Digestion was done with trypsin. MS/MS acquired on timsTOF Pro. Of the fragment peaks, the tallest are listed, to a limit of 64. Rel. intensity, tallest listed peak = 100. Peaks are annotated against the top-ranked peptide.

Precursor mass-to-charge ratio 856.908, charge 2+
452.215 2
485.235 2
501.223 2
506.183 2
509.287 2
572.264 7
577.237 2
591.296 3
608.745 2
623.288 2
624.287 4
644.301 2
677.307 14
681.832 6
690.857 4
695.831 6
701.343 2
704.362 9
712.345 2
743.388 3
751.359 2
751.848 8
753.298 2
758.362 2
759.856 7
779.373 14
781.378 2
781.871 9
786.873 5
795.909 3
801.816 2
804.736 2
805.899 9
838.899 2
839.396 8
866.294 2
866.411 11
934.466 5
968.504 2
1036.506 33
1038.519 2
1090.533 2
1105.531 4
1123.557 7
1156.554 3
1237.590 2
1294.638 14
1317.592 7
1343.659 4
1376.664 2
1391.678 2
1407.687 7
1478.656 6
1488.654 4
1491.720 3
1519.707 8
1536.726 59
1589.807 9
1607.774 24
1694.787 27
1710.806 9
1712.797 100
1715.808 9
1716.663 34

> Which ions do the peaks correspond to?
y7 (677.307), y10 +SGI (934.466), y12 +GV (1090.533), b6 (623.288), b8 +GV (779.373), b9 +S (866.411), b11 +GI (1036.506), b12 +S (1123.557), b13 +N (1237.590), b14 +G (1294.638), b15 +L (1407.687), b15++ (704.362), b16 +E (1536.726), b17 +A (1607.774), y6-H2O (572.264), b12-H2O (1105.531), b15-NH3++ (695.831), b16-NH3 (1519.707), b16-H2O++ (759.856)

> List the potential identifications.
SHLNGNGVSGISNGLEAS, 99%

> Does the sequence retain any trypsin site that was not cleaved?
No, none.

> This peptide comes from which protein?
Malic enzyme (PDIGIT_LOCUS8353, A0A9W4UGG4), residues 601 to 618.

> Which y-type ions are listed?
y7, y10 and y12.